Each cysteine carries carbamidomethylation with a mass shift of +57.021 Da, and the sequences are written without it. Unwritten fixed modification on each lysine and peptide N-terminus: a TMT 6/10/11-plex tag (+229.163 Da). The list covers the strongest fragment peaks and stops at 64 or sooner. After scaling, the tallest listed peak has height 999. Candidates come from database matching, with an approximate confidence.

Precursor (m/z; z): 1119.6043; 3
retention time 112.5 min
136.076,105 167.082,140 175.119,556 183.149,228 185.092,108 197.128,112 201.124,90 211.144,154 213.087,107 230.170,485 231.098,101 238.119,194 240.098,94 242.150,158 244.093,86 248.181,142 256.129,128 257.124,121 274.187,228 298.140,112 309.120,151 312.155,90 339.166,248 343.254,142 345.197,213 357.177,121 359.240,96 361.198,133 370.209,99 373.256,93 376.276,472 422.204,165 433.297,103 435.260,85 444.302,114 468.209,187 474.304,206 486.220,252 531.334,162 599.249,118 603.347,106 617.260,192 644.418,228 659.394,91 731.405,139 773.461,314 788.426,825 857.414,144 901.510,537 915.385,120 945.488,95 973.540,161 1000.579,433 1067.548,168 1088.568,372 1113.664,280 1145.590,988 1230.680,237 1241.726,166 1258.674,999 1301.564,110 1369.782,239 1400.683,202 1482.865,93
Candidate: LTSIEEADGIPSATEMIQQLVIGQETVVR
Certainty: very strong
Could also be: none found
Mods: only the fixed ones
Theoretical neutral mass: 3355.7748 Da
Matched intensity: 74%
Residues whose order the peaks leave open: E6-A7, P11-M16
Ions assigned: 167.082 -> int(PS-H2O) | 175.119 -> y(1) | 183.149 -> int(IP-CO) | 185.092 -> int(PS) | 201.124 -> int(SI) | 211.144 -> int(IP) | 213.087 -> int(TE-H2O) | 230.170 -> cleaved tag | 231.098 -> int(TE) | 238.119 -> int(PSA-H2O) | 242.150 -> int(IQ) | 244.093 -> int(ADG) | 256.129 -> int(PSA) | 257.124 -> int(QQ) | 274.187 -> y(2) | 343.254 -> b(1) | 357.177 -> int(ADGI) | 370.209 -> int(IQQ) | 373.256 -> y(3) | 444.302 -> b(2) | 474.304 -> y(4) | 486.220 -> int(PSATE) | 531.334 -> b(3) | 603.347 -> y(5) | 617.260 -> int(PSATEM) | 644.418 -> b(4) | 731.405 -> y(6) | 773.461 -> b(5) | 788.426 -> y(7) | 901.510 -> y(8) | 973.540 -> b(7) | 1000.579 -> y(9) | 1088.568 -> b(8) | 1113.664 -> y(10) | 1145.590 -> b(9) | 1230.680 -> a(10) | 1241.726 -> y(11) | 1258.674 -> b(10) | 1369.782 -> y(12) | 1482.865 -> y(13)

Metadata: Biological source: Synechococcus elongatus PCC 7942 = FACHB-805. The sample: strain: PCC 7942. The digest was prepared with trypsin. The mass spectrometer used for acquisition was Q Exactive HF.